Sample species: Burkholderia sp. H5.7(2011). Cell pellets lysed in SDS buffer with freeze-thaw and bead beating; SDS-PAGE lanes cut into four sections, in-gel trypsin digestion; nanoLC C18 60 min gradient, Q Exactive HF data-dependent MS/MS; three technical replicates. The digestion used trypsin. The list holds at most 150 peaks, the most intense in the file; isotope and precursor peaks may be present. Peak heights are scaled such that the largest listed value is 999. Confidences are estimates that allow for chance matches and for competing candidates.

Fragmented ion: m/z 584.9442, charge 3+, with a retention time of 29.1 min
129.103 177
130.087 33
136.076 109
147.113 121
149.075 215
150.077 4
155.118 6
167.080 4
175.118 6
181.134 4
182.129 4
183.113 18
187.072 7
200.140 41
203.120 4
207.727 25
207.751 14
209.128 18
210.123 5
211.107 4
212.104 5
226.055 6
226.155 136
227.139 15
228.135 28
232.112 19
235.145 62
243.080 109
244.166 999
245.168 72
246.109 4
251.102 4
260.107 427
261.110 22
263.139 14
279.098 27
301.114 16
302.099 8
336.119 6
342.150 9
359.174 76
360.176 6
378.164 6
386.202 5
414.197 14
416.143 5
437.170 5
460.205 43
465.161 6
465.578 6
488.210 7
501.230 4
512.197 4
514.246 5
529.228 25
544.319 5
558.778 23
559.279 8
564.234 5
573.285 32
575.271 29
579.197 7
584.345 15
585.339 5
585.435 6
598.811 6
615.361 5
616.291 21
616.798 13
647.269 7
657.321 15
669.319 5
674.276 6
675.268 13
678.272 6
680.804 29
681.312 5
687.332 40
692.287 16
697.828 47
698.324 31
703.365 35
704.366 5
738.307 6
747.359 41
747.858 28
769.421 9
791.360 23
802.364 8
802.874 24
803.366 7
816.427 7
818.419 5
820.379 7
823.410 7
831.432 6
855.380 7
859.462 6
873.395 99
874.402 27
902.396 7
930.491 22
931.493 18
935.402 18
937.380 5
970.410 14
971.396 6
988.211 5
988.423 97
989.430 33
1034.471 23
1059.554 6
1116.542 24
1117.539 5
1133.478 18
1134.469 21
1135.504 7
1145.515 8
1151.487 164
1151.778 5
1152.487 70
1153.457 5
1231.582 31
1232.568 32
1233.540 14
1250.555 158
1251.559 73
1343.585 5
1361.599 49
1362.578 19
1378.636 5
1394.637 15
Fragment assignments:
244.166: y2
260.107: b2
129.103: y1-H2O
226.155: y2-H2O
147.113: y1
136.076: imm. Y
243.080: b2-NH3
359.174: b3
245.168: y2 13C
235.145: internal VY-CO
460.205: internal KDTD
747.359: y13^2+
200.140: internal QV-CO
703.365: y6
130.087: y1-NH3
1231.582: y11
575.271: y5
228.135: internal QV
747.858: y13^2+ 13C
279.098: internal YD
802.874: y14-NH3^2+
1116.542: y10
558.778: y10^2+
261.110: b2 13C
930.491: y8
616.291: y11^2+
232.112: a2
931.493: y8 13C
301.114: internal GEN
227.139: y2-NH3
1394.637: b12
263.139: internal VY
414.197: internal GENL
342.150: b3-NH3
559.279: y10^2+ 13C
302.099: internal DGE
187.072: internal GE
336.119: internal YDG
465.161: internal YDGE
378.164: internal VYD
360.176: b3 13C
704.366: y6 13C
937.380: b8
1117.539: y10 13C
416.143: internal DGEN
251.102: internal YD-CO
Sequence: MQVYDGENLKDTDPK
Match confidence: confident
PTMs: none
Elemental formula: C74H117N19O28S
Explained intensity: 62%
Observed mass: 1751.811 Da
Residues the ladder does not order: M1-Q2, G6-E7, D11-T12